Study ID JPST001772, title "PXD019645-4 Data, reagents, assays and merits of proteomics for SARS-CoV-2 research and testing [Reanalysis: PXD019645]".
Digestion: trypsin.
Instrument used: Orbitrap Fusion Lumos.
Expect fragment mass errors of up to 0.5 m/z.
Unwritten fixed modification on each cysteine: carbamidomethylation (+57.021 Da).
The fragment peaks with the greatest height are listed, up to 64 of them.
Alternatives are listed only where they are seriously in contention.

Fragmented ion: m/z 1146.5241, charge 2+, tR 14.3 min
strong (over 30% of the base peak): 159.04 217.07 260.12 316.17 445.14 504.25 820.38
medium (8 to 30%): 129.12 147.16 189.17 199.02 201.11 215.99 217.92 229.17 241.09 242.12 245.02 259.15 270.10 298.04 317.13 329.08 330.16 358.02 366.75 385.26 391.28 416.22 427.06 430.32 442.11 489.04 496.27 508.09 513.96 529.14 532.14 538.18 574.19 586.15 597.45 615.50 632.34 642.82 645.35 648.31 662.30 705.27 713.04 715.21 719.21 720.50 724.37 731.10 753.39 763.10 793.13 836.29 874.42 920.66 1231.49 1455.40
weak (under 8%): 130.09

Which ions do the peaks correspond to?
217.07 = b2, 316.17 = b3, 820.38 = y7, 260.12 = y2, 159.04 = imm(W), 445.14 = b4, 504.25 = y4, 391.28 = y3, 147.16 = y1, 199.02 = b2-18, 574.19 = b5, 427.06 = b4-18, 189.17 = a2, 632.34 = y5, 129.12 = y1-18, 298.04 = b3-18, 242.12 = y2-18

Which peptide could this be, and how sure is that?
SEVEEWSDM[Oxidation]YTVTSQLMLK, probability 99%

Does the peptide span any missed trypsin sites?
None present.

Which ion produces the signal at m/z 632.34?
The peak at m/z 632.34 is assigned to y5, which represents the last 5 residues (QLMLK), charge 1+.

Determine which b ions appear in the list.
b2, b3, b4 and b5.